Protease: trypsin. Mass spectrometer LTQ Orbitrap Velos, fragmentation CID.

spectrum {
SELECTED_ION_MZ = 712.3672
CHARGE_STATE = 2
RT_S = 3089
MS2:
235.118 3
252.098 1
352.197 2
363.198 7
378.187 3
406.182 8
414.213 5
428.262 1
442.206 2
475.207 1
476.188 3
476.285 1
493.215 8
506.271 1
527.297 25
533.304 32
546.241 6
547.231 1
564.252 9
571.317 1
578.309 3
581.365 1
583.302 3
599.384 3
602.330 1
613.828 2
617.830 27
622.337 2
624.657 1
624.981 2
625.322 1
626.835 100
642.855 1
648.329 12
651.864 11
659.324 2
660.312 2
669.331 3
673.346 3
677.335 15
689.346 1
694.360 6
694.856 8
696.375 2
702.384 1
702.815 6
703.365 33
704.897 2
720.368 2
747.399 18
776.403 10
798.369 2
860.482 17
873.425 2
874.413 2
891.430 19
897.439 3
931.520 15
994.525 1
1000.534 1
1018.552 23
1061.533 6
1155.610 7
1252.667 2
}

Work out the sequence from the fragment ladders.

The uncharged mass of the precursor at m/z 712.3672 (2+) is 1422.720 Da.

y ions read from the C-terminal end; the starting point is water plus a proton (19.018):
y ion 363.198: +344.180 = a gap, left open
y ion 476.285: +113.087 = L/I
y ion 533.304: +57.019 = G
y ion 648.329: +115.025 = D
y ion 747.399: +99.070 = V
y ion 860.482: +113.083 = L/I
y ion 931.520: +71.038 = A
y ion 1018.552: +87.032 = S
y ion 1155.610: +137.058 = H
y ion 1252.667: +97.057 = P
Difference between MH+ and the last y ion: 171.06 = a gap (could be G + N, in either order)

The b ions, taken from the N-terminus, build up from a proton (1.007):
b ion 406.182: +405.175 = a gap, left open
b ion 493.215: +87.033 = S
b ion 564.252: +71.037 = A
b ion 677.335: +113.083 = L/I
b ion 776.403: +99.068 = V
b ion 891.430: +115.027 = D
b ion 1061.533: +170.103 = a gap (could be A + V, or G + L/I, in either order)
How far from the last b ion to MH+ minus water? 344.18 = a gap, left open

These singly charged ions give only part of the sequence: [171.06]PHSALVDGL[344.180]. Mass does not tell L from I, so L stands for either.

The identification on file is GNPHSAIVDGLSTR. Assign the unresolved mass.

171.06 Da is GN, whose residues add up to 171.064.
344.180 Da is STR, whose residues add up to 344.181.
The peptide's calculated mass is 1422.722 Da.

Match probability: 0.99
Assignments:
  363.198 y3
  476.285 y4
  533.304 y5
  648.329 y6
  747.399 y7
  860.482 y8
  931.520 y9
  1018.552 y10
  1155.610 y11
  578.309 y11^2
  1252.667 y12
  626.835 y12^2
  406.182 b4
  493.215 b5
  564.252 b6
  677.335 b7
  776.403 b8
  891.430 b9
  1061.533 b11
  1000.534 y10-H2O
  617.830 y12-H2O^2
  252.098 b3-NH3
  475.207 b5-H2O
  476.188 b5-NH3
  546.241 b6-H2O
  547.231 b6-NH3
  659.324 b7-H2O
  660.312 b7-NH3
  873.425 b9-H2O
  378.187 a4
  703.365 precursor-H2O^2
  235.118 internal-PH
  506.271 internal-PHSAI